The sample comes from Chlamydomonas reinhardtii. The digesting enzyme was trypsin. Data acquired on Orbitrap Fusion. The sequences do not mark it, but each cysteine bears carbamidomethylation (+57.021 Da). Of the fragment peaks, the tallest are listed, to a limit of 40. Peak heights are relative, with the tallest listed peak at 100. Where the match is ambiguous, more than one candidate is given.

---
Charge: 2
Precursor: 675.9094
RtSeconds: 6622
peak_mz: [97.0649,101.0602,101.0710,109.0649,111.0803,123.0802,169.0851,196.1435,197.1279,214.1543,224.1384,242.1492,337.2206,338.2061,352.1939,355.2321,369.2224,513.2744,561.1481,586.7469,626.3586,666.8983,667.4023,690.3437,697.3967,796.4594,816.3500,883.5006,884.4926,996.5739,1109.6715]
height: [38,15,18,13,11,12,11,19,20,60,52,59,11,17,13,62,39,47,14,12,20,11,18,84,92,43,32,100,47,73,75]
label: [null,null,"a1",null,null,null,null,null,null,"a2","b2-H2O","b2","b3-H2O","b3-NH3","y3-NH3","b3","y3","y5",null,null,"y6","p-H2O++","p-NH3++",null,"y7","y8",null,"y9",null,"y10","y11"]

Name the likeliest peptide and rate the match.
QLLLSVALGSPPR, very strong

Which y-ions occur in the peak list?
y3, y5, y6, y7, y8, y9, y10 and y11.